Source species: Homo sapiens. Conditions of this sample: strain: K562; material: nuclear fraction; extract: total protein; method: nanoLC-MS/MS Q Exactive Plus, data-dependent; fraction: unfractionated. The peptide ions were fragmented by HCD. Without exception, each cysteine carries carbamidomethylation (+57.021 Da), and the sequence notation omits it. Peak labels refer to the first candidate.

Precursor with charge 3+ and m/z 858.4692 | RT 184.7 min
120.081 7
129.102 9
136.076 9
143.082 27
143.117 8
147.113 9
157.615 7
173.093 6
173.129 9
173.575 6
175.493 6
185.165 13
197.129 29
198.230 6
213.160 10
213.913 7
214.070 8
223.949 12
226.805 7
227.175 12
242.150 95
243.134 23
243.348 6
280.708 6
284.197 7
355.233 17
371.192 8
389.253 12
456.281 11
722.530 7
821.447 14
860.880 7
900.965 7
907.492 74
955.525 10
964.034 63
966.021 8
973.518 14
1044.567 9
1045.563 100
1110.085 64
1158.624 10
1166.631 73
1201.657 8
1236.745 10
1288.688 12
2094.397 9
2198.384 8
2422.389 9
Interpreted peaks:
y1-H2O	129.102
imm Y	136.076
b2	143.082
y1	147.113
int. TA	173.093
int. VL-CO	185.165
int. VL	213.160
int. IL	227.175
b3	242.150
int. LE	243.134
int. AVL	284.197
b4	355.233
int. ELAG	371.192
y3	389.253
y15²⁺	821.447
y17²⁺	907.492
y18²⁺	964.034
y9	973.518
y10	1044.567
y19²⁺	1045.563
y20²⁺	1110.085
y21²⁺	1166.631
Candidate sequences: {"AAVLEYLTAEILELAGNAARDNKK": 0.90}
Calculated mass: 2572.3861 Da; Mass error: -0.1 ppm; Precursor neutral mass: 2572.386 Da; Order taken from the database: T8-A9, E10-L14, G16-D21, N22-K23